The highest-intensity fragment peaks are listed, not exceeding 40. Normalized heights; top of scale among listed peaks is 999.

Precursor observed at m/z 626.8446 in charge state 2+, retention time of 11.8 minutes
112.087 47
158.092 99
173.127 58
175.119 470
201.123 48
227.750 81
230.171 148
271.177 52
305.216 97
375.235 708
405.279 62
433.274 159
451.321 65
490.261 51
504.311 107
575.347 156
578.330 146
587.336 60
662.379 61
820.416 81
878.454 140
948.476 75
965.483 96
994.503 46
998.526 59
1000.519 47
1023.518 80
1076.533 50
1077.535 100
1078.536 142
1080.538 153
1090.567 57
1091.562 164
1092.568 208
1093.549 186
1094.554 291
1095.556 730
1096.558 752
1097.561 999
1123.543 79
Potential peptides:
* [TMTpro]-QAASTDSLR (99%)
Modifications: a TMTpro tag on the N-terminus
Formula: C45[13C]7H90N14[15N]2O19
Precursor mass error: +0.2 ppm
Protein: Dachshund homolog 1 (DACH1, Q9UI36)
Protein positions: 712-720
Organism: Homo sapiens
Order not fixed by the main ion series: none
Peak assignments: [(375.235, "y3"), (175.119, "y1"), (433.274, "b1"), (575.347, "b3"), (878.454, "b6"), (504.311, "b2"), (158.092, "y1-NH3"), (305.216, "cleaved tag"), (965.483, "b7"), (820.416, "y8"), (405.279, "a1"), (662.379, "b4"), (271.177, "y2-NH3"), (490.261, "y4"), (112.087, "immonium R-NH3")]

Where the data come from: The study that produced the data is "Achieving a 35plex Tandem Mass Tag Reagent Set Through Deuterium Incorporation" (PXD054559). The sample under study is from Homo sapiens. Conditions of this sample: material: cells. Digestion: trypsin. Ions fragmented via HCD.